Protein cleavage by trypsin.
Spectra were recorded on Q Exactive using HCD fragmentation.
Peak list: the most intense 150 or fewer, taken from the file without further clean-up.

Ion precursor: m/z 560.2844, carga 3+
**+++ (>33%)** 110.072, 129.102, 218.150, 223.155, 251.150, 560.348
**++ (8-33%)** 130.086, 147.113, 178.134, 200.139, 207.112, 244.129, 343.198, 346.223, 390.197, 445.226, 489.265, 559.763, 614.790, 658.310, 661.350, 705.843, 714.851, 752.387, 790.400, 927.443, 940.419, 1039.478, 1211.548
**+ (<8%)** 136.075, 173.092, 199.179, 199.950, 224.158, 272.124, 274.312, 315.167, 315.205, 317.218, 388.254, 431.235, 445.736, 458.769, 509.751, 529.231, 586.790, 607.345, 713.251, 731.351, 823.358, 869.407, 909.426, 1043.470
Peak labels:
110.072  imm H
129.102  y1-18
130.086  y1-17
147.113  y1
173.092  int. TA
200.139  y2-18
218.150  y2
223.155  a2
224.158  a2 M+1
251.150  b2
272.124  int. VGD
315.167  y3-18
346.223  b3-18
390.197  y4
445.226  b8^2+
489.265  y5
509.751  b9^2+
586.790  b11-18^2+
614.790  y12^2+
658.310  y13^2+
661.350  y7
705.843  y14-18^2+
714.851  y14^2+
731.351  b14^2+
752.387  b7
790.400  y8
927.443  y9
1211.548  y12-17
Candidate peptides:
1) HILSSVDHETAVGDAK [very strong]
Chemical formula: C71H115N21O26
Calculated monoisotopic mass: 1677.8322 Da
Mass error: -0.5 ppm
Share of listed intensity explained: 69%
Backbone bonds with an ion: 10 of 15
Precursor neutral mass: 1677.831 Da